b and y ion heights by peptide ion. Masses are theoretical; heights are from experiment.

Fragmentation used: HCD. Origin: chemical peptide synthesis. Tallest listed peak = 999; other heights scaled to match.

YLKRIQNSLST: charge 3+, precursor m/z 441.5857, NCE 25
120.066 999 y1
207.098 380 y2
277.155 190 b2
281.179 10 b4²⁺
401.750 20 b6²⁺
458.772 110 b7²⁺
502.288 789 b8²⁺
523.801 20 y9²⁺
558.830 909 b9²⁺
561.351 30 b4
580.343 70 y10²⁺
602.346 609 b10²⁺
674.435 30 b5
802.493 50 b6
916.536 40 b7
1003.568 50 b8

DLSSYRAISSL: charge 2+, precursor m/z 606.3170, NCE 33
132.102 382 y1
219.134 529 y2
229.118 558 b2
306.166 118 y3
316.150 88 b3
646.388 88 y6
722.347 88 b6
793.384 176 b7
809.452 176 y7
896.484 323 y8
906.468 235 b8
983.516 999 y9
993.500 147 b9
1080.532 59 b10

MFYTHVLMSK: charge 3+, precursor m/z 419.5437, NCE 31
147.113 606 y1
234.145 864 y2
279.116 146 b2
340.647 34 b5²⁺
357.702 999 y6²⁺
365.185 528 y3
408.226 808 y7²⁺
478.269 943 y4
489.758 662 y8²⁺
563.292 438 y9²⁺
577.338 853 y5
680.286 11 b5
714.397 674 y6
779.354 22 b6
815.444 763 y7
892.439 79 b7
978.508 135 y8

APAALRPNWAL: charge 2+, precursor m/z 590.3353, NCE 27
132.102 110 y1
169.097 360 b2
203.139 190 y2
240.134 270 b3
311.171 180 b4
389.218 40 y3
424.255 70 b5
489.269 999 b9²⁺
524.788 829 b10²⁺
554.817 889 y10²⁺
580.357 240 b6
600.314 150 y5
756.415 150 y6
791.452 120 b8
869.499 210 y7
940.536 240 y8
977.532 170 b9
1011.573 400 y9
1048.569 100 b10
1108.626 30 y10

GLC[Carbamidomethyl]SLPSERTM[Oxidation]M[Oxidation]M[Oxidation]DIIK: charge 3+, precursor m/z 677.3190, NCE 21
147.113 10 y1
171.113 60 b2
331.143 110 b3
418.175 40 b4
531.260 110 b5
658.306 30 y10²⁺
701.822 20 y11²⁺
750.349 999 y12²⁺
806.891 100 y13²⁺
850.407 350 y14²⁺
930.422 220 y15²⁺

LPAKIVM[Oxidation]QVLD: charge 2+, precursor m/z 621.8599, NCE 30
134.045 60 y1
211.144 119 b2
247.129 522 y2
282.181 45 b3
346.197 30 y3
385.236 30 b7²⁺
410.276 119 b4
449.265 999 b8²⁺
474.256 60 y4
498.799 432 b9²⁺
523.360 89 b5
555.341 45 b10²⁺
565.318 75 y10²⁺
622.429 60 b6
769.464 179 b7
897.523 388 b8
996.591 552 b9
1032.576 60 y9
1129.629 45 y10

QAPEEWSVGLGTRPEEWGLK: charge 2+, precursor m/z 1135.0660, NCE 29
147.113 48 y1
200.103 48 b2
260.197 32 y2
297.156 16 b3
317.218 64 y3
503.298 97 y4
555.241 32 b5
632.340 32 y5
741.320 32 b6
764.910 16 y14²⁺
828.352 32 b7
857.949 81 y15²⁺
858.436 113 y7
922.471 64 y16²⁺
927.421 32 b8
1014.537 32 y8
1035.518 999 y18²⁺
1062.013 64 b19²⁺
1071.037 113 y19²⁺
1097.526 32 b10
1115.584 16 y9
1172.606 129 y10
1285.690 32 y11
1342.711 226 y12
1411.696 32 b13
1441.780 81 y13
1528.812 129 y14
1714.891 81 y15
1766.834 32 b16
1843.934 32 y16

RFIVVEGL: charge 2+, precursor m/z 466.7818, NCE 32
132.102 779 y1
189.123 759 y2
304.177 20 b2
308.202 20 b5²⁺
318.166 40 y3
417.261 170 b3
516.329 829 b4
615.398 919 b5
744.440 999 b6
801.462 529 b7

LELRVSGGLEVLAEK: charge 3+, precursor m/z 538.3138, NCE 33
147.113 210 y1
230.642 20 y4²⁺
243.134 260 b2
256.663 30 b4²⁺
276.155 180 y2
280.176 20 y5²⁺
347.193 400 y3
349.713 10 b6²⁺
406.735 50 b8²⁺
460.277 390 y4
463.277 20 b9²⁺
512.319 60 b4
527.798 40 b10²⁺
559.345 370 y5
577.332 20 b11²⁺
611.388 30 b5
629.362 90 y12²⁺
685.904 999 y13²⁺
688.388 390 y6
698.420 40 b6
733.914 30 b14²⁺
750.425 689 y14²⁺
755.441 70 b7
801.472 30 y7
812.462 679 b8
858.493 20 y8
915.515 40 y9
925.547 190 b9
1002.547 20 y10
1054.589 160 b10
1101.615 10 y11
1153.658 50 b11

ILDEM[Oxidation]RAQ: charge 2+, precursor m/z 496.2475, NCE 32
147.076 50 y1
227.175 170 b2
342.202 40 b3
374.215 50 y3
383.163 20 y6²⁺
439.705 40 y7²⁺
521.250 120 y4
650.293 240 y5
765.320 999 y6
774.381 30 b6
845.419 20 b7
878.404 390 y7